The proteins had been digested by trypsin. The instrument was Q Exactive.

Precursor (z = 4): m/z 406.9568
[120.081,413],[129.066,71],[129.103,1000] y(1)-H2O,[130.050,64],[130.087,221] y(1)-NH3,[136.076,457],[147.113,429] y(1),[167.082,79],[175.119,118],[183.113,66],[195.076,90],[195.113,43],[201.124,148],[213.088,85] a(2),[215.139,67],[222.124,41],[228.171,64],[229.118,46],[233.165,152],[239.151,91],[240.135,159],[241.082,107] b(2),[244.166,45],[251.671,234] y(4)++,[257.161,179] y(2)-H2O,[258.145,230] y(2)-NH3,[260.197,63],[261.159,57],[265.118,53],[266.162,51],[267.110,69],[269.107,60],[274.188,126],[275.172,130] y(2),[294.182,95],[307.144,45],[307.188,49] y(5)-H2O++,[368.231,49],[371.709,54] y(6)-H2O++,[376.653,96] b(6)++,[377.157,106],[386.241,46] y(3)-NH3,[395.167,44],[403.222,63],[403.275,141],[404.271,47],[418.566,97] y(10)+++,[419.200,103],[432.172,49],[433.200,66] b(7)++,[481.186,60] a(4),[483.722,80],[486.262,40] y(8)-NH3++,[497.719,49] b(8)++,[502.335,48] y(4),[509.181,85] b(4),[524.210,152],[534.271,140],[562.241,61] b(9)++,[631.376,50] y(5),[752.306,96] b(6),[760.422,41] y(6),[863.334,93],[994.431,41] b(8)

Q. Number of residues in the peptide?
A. Number of residues: 13.

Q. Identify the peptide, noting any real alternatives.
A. (-17.03)-QEMHKDLEEVKQK - almost certain, 99%

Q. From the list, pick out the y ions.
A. y1, y2, y4, y5, y6 and y10.

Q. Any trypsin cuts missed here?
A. Yes, 2; the enzyme did not cut after K5 and K11.

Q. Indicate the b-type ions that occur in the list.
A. b2, b4, b6, b7, b8 and b9.